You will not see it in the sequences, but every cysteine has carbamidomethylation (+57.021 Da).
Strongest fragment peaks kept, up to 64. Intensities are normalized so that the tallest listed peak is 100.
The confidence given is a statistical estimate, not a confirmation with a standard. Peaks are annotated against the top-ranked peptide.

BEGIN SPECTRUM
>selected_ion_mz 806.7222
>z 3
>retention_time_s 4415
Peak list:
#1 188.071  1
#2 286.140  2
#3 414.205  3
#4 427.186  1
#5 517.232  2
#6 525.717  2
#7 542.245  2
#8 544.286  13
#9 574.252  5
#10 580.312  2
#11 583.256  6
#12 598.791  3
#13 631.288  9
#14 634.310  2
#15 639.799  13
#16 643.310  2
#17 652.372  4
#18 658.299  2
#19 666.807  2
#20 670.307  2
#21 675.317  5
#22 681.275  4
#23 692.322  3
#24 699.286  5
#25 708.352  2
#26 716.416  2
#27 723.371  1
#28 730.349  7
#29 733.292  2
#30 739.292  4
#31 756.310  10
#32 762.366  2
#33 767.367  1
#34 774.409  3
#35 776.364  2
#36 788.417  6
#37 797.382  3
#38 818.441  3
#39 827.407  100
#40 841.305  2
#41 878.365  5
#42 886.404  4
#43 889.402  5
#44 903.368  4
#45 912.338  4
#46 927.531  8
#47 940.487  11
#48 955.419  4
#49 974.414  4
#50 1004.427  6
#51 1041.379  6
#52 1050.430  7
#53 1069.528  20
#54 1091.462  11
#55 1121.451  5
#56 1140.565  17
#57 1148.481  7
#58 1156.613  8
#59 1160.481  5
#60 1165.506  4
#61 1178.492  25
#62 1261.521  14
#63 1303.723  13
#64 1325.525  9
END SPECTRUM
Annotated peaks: y9++ 414.205 | b9++ 427.186 | b11-H2O++ 517.232 | y6 544.286 | b12-H2O++ 574.252 | b12++ 583.256 | b13-NH3++ 631.288 | b13++ 639.799 | b14-NH3++ 666.807 | b14++ 675.317 | b7-H2O 681.275 | b7 699.286 | y8 730.349 | b8 756.310 | y9 827.407 | y10 940.487 | y11 1069.528 | y12 1140.565 | b12-NH3 1148.481 | b12 1165.506
Call: QGHSM(ox)AAGPPTNLAEIPGEPAGSGR
How sure: 90%
PTMs: oxidation on M5; Elemental formula: C100H160N32O36S; Calculated monoisotopic mass: 2417.1394 Da; Error: +2.2 ppm; Intensity explained: 54%; Species: Toxoplasma gondii; Precursor neutral mass: 2417.145 Da

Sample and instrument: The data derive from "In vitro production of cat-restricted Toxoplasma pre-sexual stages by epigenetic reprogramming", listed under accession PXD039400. The study covers Homo sapiens and Toxoplasma gondii RH. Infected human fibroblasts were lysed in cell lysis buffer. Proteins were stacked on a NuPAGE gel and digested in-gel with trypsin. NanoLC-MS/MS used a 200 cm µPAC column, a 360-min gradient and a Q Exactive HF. Recorded for this sample: strain: RH AP2XII-1 mAID / AP2XI-2 mAID; material: infected human foreskin fibroblast cells; genotype: AP2XII-1 and AP2XI-2 conditional double knockdown (auxin-inducible degron); treatment: indole-3-acetic acid (AP2 depletion); time: 48 h; medium: DMEM with 10% fetal bovine serum. The protease used was trypsin. Instrument: Q Exactive HF.